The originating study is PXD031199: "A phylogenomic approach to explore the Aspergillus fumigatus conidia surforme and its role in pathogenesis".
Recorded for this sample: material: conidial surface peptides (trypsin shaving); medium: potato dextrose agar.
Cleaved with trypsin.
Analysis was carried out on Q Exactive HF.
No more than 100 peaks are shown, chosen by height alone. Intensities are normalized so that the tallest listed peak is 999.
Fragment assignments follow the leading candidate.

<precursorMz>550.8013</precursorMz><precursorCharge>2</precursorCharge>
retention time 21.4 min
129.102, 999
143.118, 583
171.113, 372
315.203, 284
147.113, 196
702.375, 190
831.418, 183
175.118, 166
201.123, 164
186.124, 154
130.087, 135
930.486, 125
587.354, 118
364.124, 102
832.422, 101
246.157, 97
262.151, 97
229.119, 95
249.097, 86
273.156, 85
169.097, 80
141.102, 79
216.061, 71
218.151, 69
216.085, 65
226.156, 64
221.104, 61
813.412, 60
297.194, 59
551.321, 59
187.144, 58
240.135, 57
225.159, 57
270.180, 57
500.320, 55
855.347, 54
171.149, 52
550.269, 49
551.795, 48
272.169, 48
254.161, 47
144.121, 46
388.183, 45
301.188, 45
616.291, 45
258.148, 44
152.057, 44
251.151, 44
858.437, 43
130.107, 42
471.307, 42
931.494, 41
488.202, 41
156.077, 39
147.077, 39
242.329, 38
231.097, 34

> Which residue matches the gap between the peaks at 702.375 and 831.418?
The gap is 129.043, which matches glutamate (E), residue mass 129.043.

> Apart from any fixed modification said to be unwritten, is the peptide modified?
Modifications to report: none.

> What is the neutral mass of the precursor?
Computed: 1099.588 Da. Method: (m/z − 1.00728) × 2.

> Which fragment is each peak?
129.10 [y1-H2O] | 130.09 [y1-NH3] | 130.11 [y1-H2O 13C] | 141.10 [int PA-CO] | 143.12 [a2] | 144.12 [a2 13C] | 147.11 [y1] | 169.10 [int PA] | 171.11 [b2] | 186.12 [int GK] | 201.12 [y2-NH3] | 218.15 [y2] | 226.16 [int KP] | 229.12 [int VE] | 270.18 [b3] | 273.16 [int SGK] | 297.19 [y3-H2O] | 315.20 [y3] | 388.18 [int DSGK] | 500.32 [y5] | 587.35 [y6] | 702.38 [y7] | 813.41 [y8-H2O] | 831.42 [y8] | 832.42 [y8 13C] | 930.49 [y9] | 931.49 [y9 13C]

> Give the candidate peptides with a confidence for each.
AVVEDSGKPAK - 0.99